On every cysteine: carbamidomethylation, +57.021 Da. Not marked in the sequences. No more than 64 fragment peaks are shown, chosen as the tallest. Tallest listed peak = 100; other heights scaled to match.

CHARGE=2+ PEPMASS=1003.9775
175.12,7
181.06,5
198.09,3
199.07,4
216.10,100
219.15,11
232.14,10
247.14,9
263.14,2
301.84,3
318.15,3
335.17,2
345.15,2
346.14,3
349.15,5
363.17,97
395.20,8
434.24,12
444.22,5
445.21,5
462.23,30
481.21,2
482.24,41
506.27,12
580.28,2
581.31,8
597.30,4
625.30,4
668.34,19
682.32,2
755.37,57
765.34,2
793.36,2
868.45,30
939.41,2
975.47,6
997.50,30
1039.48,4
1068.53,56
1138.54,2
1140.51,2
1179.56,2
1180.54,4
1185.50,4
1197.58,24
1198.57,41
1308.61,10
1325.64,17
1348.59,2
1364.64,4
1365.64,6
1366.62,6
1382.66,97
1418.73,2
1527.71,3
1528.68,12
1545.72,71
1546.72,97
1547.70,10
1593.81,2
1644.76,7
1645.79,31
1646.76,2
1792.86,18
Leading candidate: SQFVYGQEAEISSVSYGR (prob. 99%)
Mods: none; Elemental formula: C88H131N23O31; Error: +1.2 ppm; Share of listed intensity explained: 84%; Bonds covered: 16 of 17; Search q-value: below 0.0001
Matched peaks: y1 = 175.12, y2 = 232.14, y3 = 395.20, y4 = 482.24, y5 = 581.31, y6 = 668.34, y7 = 755.37, y8 = 868.45, y9 = 997.50, y10 = 1068.53, y11 = 1197.58, y12 = 1325.64, y13 = 1382.66, y14 = 1545.72, b2 = 216.10, b3 = 363.17, b4 = 462.23, b5 = 625.30, b6 = 682.32, b8 = 939.41, y11-H2O = 1179.56, y11-NH3 = 1180.54, y12-NH3 = 1308.61, y13-H2O = 1364.64, y13-NH3 = 1365.64, y14-H2O = 1527.71, y14-NH3 = 1528.68, b2-H2O = 198.09, b2-NH3 = 199.07, b3-H2O = 345.15, b3-NH3 = 346.14, b4-H2O = 444.22, b4-NH3 = 445.21, a3 = 335.17, a4 = 434.24, a5 = 597.30, int(FV-CO) = 219.15, int(FV) = 247.14, int(VY) = 263.14, int(YGQ) = 349.15, y14 isotope = 1546.72

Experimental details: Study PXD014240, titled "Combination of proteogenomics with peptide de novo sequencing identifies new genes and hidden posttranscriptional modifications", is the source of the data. Source species: Sordaria macrospora. Protease: trypsin.